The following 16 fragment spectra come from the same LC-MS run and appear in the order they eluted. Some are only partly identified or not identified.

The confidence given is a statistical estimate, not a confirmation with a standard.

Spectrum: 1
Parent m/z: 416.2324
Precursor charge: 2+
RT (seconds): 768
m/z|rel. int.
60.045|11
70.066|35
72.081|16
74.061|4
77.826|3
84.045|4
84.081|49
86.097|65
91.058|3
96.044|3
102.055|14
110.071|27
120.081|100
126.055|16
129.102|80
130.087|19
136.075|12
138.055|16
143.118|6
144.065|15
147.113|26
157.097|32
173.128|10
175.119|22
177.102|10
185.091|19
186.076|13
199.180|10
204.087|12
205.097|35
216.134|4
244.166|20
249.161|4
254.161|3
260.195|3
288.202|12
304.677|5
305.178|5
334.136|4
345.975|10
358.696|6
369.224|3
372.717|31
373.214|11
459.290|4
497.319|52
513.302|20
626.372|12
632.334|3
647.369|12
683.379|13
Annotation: imm. P 70.066; imm. E-H2O 84.045; imm. K-NH3 84.081; imm. E 102.055; imm. F 120.081; y1-H2O 129.102; y1-NH3 130.087; y1 147.113; a2 177.102; b2 205.097; y2 244.166; y4++ 249.161; y5-H2O++ 304.677; y5-H2O++ 13C 305.178; b3 334.136; y4 497.319; y5 626.372; y6 683.379
Candidate: FGEPRPK as its M+1 isotope
How sure: 0.95
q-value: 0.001
Residues whose order the peaks leave open: P4-R5

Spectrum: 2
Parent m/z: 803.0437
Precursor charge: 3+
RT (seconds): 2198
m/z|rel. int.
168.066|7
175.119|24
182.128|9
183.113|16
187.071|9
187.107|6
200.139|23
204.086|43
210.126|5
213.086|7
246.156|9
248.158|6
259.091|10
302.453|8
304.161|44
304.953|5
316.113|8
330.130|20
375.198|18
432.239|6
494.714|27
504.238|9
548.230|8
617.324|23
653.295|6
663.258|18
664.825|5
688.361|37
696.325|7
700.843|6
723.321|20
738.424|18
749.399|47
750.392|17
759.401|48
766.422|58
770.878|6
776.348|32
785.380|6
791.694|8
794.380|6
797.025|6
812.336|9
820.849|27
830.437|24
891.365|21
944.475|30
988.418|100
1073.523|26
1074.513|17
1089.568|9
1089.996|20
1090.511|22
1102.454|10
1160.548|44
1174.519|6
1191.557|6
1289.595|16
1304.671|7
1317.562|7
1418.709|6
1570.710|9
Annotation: y1 175.119; internal AD 187.071; a2 200.139; b2-H2O 210.126; internal PD 213.086; y2 304.161; b7-NH3++ 375.198; b8++ 432.239; y8++ 494.714; y4 548.230; y5 663.258; b13-H2O++ 700.843; a7 738.424; b7-NH3 749.399; b7 766.422; y6 776.348; precursor-NH3+++ 797.025; y14-NH3++ 812.336; y14++ 820.849; y7 891.365; y8 988.418; b10 1089.568; y19++ 1089.996; y9 1102.454; b12 1304.671; y11 1317.562; b13 1418.709
Candidate: QVADRPVPPETNNPDLDEDER as its M+1 isotope
How sure: 0.99
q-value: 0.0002
Residues whose order the peaks leave open: Q1-V2, A3-V7, P9-E10, T11-N12, E18-D19

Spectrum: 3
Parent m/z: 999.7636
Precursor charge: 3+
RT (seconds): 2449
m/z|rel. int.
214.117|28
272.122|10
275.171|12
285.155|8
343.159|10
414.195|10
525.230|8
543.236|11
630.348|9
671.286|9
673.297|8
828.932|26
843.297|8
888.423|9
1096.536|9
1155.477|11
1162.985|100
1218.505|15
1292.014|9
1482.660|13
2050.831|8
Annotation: b3 214.117; internal AAE 272.122; y3 275.171; b4 285.155; internal AAAE 343.159; b5 414.195; b6-H2O 525.230; b6 543.236; b7 671.286; y9 888.423; y11 1096.536; y22++ 1162.985; y23-NH3++ 1218.505; y15 1482.660
Candidate: AAAAEEQPQEDEEDGAEEAHNAEALDAGK as its M+2 isotope
How sure: 0.90
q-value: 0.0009
From protein: DDRGK domain-containing protein 1 (100120755, A0A7M7G9M6)
Taxon: Nasonia vitripennis
Residues whose order the peaks leave open: P8-D14, G15-E18, A19-H20, N21-D26, A27-K29

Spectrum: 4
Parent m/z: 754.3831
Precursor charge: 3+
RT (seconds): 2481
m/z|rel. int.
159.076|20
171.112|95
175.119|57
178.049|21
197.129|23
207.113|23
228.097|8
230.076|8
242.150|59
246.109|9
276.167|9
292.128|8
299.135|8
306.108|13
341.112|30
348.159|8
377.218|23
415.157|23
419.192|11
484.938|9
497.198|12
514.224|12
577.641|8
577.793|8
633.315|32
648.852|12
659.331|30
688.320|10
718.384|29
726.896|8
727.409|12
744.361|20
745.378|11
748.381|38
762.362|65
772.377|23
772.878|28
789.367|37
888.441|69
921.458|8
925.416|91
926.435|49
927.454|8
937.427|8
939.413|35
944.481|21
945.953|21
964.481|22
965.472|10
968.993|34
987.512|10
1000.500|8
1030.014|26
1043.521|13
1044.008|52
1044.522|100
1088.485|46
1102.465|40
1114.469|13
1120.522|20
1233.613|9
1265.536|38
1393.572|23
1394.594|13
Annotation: b2 159.076; y1 175.119; b3-H2O 228.097; b3 246.109; b4-H2O 299.135; y11++ 648.852; b12++ 659.331; y6 718.384; y12++ 726.896; precursor-H2O+++ 748.381; b14++ 772.377; b14++ 13C 772.878; y8-NH3 927.454; b17-NH3++ 937.427; y8 944.481; b17++ 945.953; y16-NH3++ 964.481; y18-NH3++ 1043.521; b19++ 1044.008
Candidate: SASASEFERPVRPEYPSPVR
How sure: 0.90
Precursor error: +1.7 ppm
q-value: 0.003
From protein: ATP synthase subunit b (100124008, A0A7M6UW33)
Taxon: Nasonia vitripennis
Residues whose order the peaks leave open: S1-A2, A4-E8, P10-R12, P13-E14, Y15-S17, P18-V19

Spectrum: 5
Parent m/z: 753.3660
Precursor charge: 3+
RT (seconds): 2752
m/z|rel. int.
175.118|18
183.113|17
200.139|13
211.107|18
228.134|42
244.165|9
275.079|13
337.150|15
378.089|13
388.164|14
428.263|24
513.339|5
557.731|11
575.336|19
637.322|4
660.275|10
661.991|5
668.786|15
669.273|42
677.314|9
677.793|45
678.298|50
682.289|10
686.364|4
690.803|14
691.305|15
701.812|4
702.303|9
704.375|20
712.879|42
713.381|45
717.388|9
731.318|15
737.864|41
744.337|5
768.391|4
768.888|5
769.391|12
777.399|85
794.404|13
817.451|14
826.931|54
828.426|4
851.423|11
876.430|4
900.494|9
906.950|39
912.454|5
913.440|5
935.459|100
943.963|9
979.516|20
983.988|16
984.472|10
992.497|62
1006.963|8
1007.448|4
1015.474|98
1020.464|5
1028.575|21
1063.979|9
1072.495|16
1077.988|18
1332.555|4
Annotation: y1 175.118; a2 200.139; b2-NH3 211.107; b2 228.134; internal NC[Carbamidomethyl] 275.079; internal C[Carbamidomethyl]GC[Carbamidomethyl] 378.089; b3 388.164; y18+++ 677.314; y13++ 712.879; y13++ 13C 713.381; y14-H2O++ 768.391; y14-NH3++ 768.888; y7 769.391; y14++ 777.399; y15++ 826.931; y16++ 906.950; y17++ 935.459; y9 979.516; y18-NH3++ 1006.963; y18++ 1015.474; y19-NH3++ 1063.979; y19++ 1072.495
Candidate: LNC[Carbamidomethyl]GC[Carbamidomethyl]VESTTRPIFTTTSGR as its M+1 isotope
How sure: 0.99
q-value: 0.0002
From protein: Uncharacterized protein (A0A7M7GC66)
Taxon: Nasonia vitripennis
Residues whose order the peaks leave open: S8-R11, P12-I13, F14-G19

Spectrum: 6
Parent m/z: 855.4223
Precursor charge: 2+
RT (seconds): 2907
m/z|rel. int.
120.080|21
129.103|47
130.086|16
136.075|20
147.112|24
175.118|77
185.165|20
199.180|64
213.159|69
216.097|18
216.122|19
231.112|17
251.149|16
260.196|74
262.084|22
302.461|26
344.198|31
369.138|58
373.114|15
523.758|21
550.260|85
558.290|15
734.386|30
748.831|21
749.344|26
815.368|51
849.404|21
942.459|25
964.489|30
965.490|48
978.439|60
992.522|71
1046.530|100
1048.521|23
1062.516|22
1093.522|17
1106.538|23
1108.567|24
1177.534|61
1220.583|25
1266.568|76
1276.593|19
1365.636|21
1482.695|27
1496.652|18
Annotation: imm. Y 136.075; y1 175.118; a2 185.165; b2 213.159; b3 344.198; b9++ 523.758; y4 550.260; y6 734.386; y12++ 748.831; y7 849.404; y8 978.439; y9 1106.538; y10 1266.568; y11 1365.636
Candidate: IVMVC[Carbamidomethyl]KEDALPYDR as its M+1 isotope
How sure: 0.99
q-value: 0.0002
From protein: Rieske domain-containing protein (A0A7M7H9V1)
Taxon: Nasonia vitripennis
Residues whose order the peaks leave open: I1-V2, P11-D13

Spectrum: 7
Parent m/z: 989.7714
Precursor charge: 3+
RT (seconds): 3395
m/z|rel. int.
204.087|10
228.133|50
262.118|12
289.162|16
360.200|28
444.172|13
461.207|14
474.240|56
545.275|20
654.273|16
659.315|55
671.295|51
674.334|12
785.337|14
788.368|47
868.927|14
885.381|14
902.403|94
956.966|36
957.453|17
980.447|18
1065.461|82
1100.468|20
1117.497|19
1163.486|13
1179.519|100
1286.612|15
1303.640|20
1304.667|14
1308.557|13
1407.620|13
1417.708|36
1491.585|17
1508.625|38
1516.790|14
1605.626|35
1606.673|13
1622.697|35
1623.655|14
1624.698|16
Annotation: b2 228.133; internal NF 262.118; y2 289.162; y3 360.200; internal DDNV 444.172; y4 474.240; y5 545.275; b6-NH3 654.273; y6 659.315; b6 671.295; b7 785.337; y7 788.368; y8-NH3 885.381; y8 902.403; y9 1065.461; b10-NH3 1100.468; b10 1117.497; y10 1179.519; y13 1508.625; y14 1622.697
Candidate: NIDDNVNANFNINSNQNYNENANANR as its M+1 isotope
How sure: 0.70
Competing matches: NIDDNVNANFNIN[Deamidated]SNQNYNENANANR - 0.15; other - 0.15
The extra dalton could be deamidation or an isotope peak.
From protein: Uncharacterized protein (100123094, A0A7M7GFD3)
Taxon: Nasonia vitripennis

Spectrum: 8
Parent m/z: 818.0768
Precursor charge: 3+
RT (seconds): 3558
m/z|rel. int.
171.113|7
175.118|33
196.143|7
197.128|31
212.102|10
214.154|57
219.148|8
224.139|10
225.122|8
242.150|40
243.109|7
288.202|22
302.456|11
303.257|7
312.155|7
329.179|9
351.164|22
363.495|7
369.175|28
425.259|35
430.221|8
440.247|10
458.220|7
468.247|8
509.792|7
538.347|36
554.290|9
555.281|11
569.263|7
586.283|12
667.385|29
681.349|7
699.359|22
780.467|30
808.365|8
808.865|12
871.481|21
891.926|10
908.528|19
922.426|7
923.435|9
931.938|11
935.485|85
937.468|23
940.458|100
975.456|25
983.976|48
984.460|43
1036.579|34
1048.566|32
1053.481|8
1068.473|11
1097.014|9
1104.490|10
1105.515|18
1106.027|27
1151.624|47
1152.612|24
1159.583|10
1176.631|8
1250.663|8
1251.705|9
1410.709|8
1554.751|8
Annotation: y1 175.118; internal PN 212.102; a2 214.154; b2-H2O 224.139; b2-NH3 225.122; b2 242.150; y2 288.202; b3-NH3 312.155; b3 329.179; b4-NH3 369.175; y3 425.259; b5-NH3 468.247; y8-H2O++ 509.792; y4 538.347; b6-H2O 554.290; b6-NH3 555.281; y5 667.385; y6 780.467; y15++ 891.926; y7 908.528; y16-NH3++ 931.938; y16++ 940.458; y17-NH3++ 975.456; y17++ 983.976; y8 1036.579; y19-NH3++ 1053.481; y20-NH3++ 1097.014; y20++ 1105.515; y9 1151.624; y10 1250.663; y11 1410.709; y13 1554.751
Candidate: QLSGVSPNNGSC[Carbamidomethyl]VDQQLELHLR as its M+1 isotope
How sure: 0.99
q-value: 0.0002
Residues whose order the peaks leave open: Q1-L2, G4-V5, G10-S11

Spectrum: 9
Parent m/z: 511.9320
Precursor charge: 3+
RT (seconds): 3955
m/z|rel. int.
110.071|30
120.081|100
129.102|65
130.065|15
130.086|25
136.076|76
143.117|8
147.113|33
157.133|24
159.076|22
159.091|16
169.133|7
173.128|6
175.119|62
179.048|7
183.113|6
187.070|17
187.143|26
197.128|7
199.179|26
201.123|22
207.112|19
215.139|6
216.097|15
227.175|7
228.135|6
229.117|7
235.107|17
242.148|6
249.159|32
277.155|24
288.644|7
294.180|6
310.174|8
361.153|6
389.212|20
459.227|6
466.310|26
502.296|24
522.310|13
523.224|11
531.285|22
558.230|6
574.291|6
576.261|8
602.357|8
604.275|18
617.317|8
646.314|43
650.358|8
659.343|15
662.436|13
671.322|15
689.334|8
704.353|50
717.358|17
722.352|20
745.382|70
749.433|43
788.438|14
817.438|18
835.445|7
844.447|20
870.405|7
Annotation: y1 175.119; b2 216.097; internal LSC[Carbamidomethyl] 361.153; y4 531.285; b5-H2O 558.230; y5 646.314; y11++ 659.343; b6-H2O 671.322; b6 689.334; y6 745.382; y7 844.447
Candidate: SQLSC[Carbamidomethyl]IVVDNIER as its M+1 isotope
How sure: 0.99
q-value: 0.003
Residues whose order the peaks leave open: S1-Q2, L3-I6, N10-E12

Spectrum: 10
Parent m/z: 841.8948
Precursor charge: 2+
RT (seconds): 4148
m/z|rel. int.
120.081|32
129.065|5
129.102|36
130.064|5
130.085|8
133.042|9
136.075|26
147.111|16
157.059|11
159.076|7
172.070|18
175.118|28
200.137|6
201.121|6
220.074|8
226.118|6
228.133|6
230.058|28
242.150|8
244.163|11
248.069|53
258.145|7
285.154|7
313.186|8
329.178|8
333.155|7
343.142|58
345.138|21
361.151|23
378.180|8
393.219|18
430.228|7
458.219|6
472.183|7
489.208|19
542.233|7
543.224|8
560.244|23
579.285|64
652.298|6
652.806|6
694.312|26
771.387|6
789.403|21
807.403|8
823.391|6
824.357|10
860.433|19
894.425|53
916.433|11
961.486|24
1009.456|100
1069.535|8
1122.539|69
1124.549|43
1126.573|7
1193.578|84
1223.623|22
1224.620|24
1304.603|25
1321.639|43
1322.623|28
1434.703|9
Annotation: imm. F 120.081; a1 133.042; y1 175.118; internal SI 201.121; a2 220.074; b2-H2O 230.058; internal IQ 242.150; b2 248.069; internal IQA 313.186; internal SIQ 329.178; a3 333.155; b3-H2O 343.142; b3 361.151; y3 393.219; b4-NH3 472.183; b4 489.208; b5-H2O 542.233; b5-NH3 543.224; b5 560.244; y5 579.285; y12-NH3++ 652.806; y6 694.312; y7 807.403; y8 894.425; y9 1009.456; y10 1122.539; y11 1193.578; y12-NH3 1304.603; y12 1321.639; y13 1434.703
Candidate: C[Carbamidomethyl]SIQAIDSIDGEAFR as its M+1 isotope
How sure: 0.99
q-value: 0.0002
From protein: DUF4729 domain-containing protein (100679314, A0A7M7GH38)
Taxon: Nasonia vitripennis
Residues whose order the peaks leave open: C1-S2, G11-E12, A13-F14

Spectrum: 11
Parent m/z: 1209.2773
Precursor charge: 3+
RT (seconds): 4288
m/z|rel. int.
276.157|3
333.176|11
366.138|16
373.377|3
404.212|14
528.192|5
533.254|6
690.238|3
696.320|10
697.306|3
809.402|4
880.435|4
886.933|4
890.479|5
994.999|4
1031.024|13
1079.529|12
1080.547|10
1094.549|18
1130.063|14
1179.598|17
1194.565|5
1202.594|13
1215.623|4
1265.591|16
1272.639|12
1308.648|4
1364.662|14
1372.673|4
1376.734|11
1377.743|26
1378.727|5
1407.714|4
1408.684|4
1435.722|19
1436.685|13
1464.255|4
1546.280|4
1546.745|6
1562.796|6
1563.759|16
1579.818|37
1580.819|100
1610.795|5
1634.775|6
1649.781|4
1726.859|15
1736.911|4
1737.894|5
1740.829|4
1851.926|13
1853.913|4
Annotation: y2 276.157; y3 333.176; y4 404.212; y5 533.254; y6 696.320; y7 809.402; y8 880.435; b18++ 994.999; y10 1079.529; b20++ 1094.549; b21++ 1130.063; b22++ 1179.598; y11 1194.565; precursor-NH3+++ 1202.594; y12 1265.591; b24++ 1272.639; y13 1364.662; b27++ 1407.714; y14 1435.722; b28++ 1464.255; y15-NH3 1546.745; b14-H2O 1562.796; y15 1563.759; b14 1580.819; y16 1634.775; b16 1736.911; b17 1851.926
Candidate: LLVSLVQANRDENQGVDHAQAVADAQALYEAGEK as its M+3 isotope
How sure: 0.98
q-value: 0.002
From protein: Annexin (100113651, A0A7M7GD71)
Taxon: Nasonia vitripennis
Residues whose order the peaks leave open: L1-Q14, G15-V16, A25-Q26, E33-K34

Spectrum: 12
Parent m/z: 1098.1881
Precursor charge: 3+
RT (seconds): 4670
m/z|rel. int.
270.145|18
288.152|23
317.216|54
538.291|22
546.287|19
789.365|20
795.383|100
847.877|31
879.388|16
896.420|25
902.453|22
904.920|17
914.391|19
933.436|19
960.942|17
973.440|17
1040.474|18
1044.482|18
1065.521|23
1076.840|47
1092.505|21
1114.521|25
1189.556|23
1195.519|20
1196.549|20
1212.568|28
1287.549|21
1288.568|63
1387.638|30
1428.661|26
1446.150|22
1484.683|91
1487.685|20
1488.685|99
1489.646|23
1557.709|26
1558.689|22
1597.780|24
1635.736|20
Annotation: b3-H2O 270.145; b3 288.152; y3 317.216; b5 538.291; y5 546.287; y7 789.365; b14++ 847.877; y8 902.453; b8 914.391; b18++ 1040.474; y18-NH3++ 1044.482; y9 1065.521; y20++ 1189.556; b20++ 1195.519; y10 1212.568; b12 1428.661; y24++ 1446.150; y13 1484.683; b13 1557.709; y14 1597.780
Candidate: SVTLHDNM[Oxidation]IC[Carbamidomethyl]QIEHLGSQFYLNENDIGK as its M+1 isotope
How sure: 0.99
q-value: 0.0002
From protein: E1 ubiquitin-activating enzyme (A0A7M7T829)
Taxon: Nasonia vitripennis
Residues whose order the peaks leave open: S1-T3, D6-M8, I9-I12, G16-Q18, N22-E23, N24-D25, I26-K28

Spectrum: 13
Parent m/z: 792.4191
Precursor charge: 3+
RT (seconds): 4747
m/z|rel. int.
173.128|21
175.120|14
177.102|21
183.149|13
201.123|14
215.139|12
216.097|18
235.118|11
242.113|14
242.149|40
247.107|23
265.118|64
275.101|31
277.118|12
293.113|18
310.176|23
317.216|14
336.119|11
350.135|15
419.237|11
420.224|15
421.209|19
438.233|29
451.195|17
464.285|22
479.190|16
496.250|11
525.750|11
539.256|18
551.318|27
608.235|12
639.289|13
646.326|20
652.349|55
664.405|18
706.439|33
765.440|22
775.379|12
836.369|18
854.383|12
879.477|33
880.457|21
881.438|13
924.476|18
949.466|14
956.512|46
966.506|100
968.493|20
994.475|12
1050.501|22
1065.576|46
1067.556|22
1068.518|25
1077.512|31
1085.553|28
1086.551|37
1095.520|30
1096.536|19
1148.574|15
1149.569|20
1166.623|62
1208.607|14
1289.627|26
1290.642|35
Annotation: internal GGT 216.097; b2 242.149; y3 317.216; y4 464.285; b10-H2O++ 539.256; internal PHEFQ 639.289; b12-H2O++ 646.326; y6 652.349; y7 765.440; y8 879.477; y9 966.506; b9 994.475; y10 1065.576; b10-H2O 1077.512; b10 1095.520; y11 1166.623; b11 1208.607
Candidate: LQPHEFQGGTITVSNLGMFGIK as its M+1 isotope
How sure: 0.90
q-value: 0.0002
From protein: Tyr recombinase domain-containing protein (100122952, A0A7M7HH37)
Taxon: Nasonia vitripennis
Residues whose order the peaks leave open: L1-Q2, P3-G9, G17-M18, G20-K22

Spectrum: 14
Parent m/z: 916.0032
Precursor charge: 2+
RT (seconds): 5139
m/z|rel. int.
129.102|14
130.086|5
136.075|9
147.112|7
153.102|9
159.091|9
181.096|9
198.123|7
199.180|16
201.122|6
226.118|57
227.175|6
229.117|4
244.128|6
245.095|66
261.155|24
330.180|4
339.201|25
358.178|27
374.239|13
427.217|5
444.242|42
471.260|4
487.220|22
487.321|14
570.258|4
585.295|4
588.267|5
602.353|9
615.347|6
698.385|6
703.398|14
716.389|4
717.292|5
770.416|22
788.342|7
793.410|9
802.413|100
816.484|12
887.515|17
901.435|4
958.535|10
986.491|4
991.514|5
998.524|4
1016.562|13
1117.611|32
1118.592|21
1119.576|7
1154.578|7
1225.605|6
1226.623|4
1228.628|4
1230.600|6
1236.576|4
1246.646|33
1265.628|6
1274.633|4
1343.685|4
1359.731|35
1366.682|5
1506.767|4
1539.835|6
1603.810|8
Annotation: y1-H2O 129.102; y1-NH3 130.086; y1 147.112; a2 199.180; internal DL-CO 201.122; b2 227.175; internal DL 229.117; y2-NH3 244.128; internal PM[Oxidation] 245.095; y2 261.155; internal LPM[Oxidation] 358.178; y3 374.239; b4 471.260; internal PM[Oxidation]IE 487.220; y4 487.321; internal PM[Oxidation]IET 588.267; y5 602.353; y6 703.398; y14-CH4SO++ 770.416; y14-H2O++ 793.410; y14++ 802.413; y7 816.484; y8 887.515; y9 1016.562; y10 1117.611; b11 1228.628; y11 1246.646; b12 1343.685; y12 1359.731; y13 1506.767; y14 1603.810
Candidate: LLPM[Oxidation]IETEALTDLLNK as its M+1 isotope
How sure: 0.99
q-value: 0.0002
Residues whose order the peaks leave open: none

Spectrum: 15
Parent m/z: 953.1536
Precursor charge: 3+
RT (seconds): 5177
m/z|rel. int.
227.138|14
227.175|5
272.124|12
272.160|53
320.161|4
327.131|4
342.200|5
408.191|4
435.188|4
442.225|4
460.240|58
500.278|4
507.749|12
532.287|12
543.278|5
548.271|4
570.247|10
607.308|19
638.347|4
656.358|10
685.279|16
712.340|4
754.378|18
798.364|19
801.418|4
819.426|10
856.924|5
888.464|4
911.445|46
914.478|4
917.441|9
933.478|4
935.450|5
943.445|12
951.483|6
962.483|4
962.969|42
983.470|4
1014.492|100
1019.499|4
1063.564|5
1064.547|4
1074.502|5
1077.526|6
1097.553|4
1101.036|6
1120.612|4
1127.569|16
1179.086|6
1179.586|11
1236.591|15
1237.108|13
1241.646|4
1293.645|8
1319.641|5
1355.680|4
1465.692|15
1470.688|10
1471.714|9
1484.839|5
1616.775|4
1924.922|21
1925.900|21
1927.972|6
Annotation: internal LL 227.175; internal DGV 272.124; b3 272.160; internal GVY 320.161; internal PDN 327.131; internal LLD 342.200; internal PYF 408.191; internal DGVY 435.188; y4-H2O 442.225; y4 460.240; b5 500.278; y8++ 507.749; internal PDNKD 570.247; y5 607.308; b7-H2O 638.347; b7 656.358; internal PDNKDD 685.279; y6 754.378; b8-H2O 801.418; b8 819.426; y14++ 856.924; y7 917.441; y16++ 962.969; y8 1014.492; y17++ 1019.499; y18++ 1101.036; y9 1127.569; y20++ 1179.086; y20++ 13C 1179.586; y21++ 1236.591; y11 1355.680; y12 1470.688; b15 1616.775; y16 1924.922
Candidate: SALLDGVYIPDNKDDILPYFFPSEK as its M+1 isotope
How sure: 0.99
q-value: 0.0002
From protein: DM10 domain-containing protein (100122356, A0A7M7GFU5)
Taxon: Nasonia vitripennis
Residues whose order the peaks leave open: S1-L3, G6-V7, P10-D11, N12-K13, P22-K25

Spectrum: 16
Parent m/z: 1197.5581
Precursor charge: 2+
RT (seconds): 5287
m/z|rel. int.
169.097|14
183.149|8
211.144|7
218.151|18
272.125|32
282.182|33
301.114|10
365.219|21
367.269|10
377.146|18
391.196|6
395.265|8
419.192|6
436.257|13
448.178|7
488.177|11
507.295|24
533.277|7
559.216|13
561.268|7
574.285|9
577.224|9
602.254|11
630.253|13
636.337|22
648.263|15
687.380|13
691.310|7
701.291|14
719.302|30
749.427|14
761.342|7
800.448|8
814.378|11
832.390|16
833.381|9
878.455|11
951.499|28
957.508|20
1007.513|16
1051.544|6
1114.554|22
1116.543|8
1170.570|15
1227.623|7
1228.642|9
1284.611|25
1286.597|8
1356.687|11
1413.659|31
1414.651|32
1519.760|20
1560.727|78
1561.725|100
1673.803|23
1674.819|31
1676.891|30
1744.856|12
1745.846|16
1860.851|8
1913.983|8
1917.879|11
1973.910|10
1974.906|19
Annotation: y2 218.151; b3 272.125; internal GGDA 301.114; y3 365.219; internal FGGD 377.146; a4 391.196; b4 419.192; y4 436.257; y5 507.295; b7-H2O 630.253; y6 636.337; b7 648.263; a8 691.310; b8-H2O 701.291; b8 719.302; y7 749.427; b9-H2O 814.378; b9 832.390; y8 878.455; y9 1007.513; y10 1170.570; y11 1284.611; y12 1413.659; y12 13C 1414.651; y13 1560.727; y13 13C 1561.725; y14 1673.803; y14 13C 1674.819; y15 1744.856; y15 13C 1745.846; y18 1973.910; y18 13C 1974.906
Candidate: AAEFGGDAIFENYEELEAAFAK as its M+2 isotope
How sure: 0.99
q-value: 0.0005
Residues whose order the peaks leave open: A1-E3, G5-D7, A21-K22

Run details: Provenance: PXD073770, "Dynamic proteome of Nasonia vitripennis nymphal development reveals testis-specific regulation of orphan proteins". Species of origin: Nasonia vitripennis. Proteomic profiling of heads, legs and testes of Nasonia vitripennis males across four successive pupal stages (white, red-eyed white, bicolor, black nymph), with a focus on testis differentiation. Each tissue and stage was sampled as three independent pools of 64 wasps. Enzyme: trypsin. MS instrument: Q Exactive HF.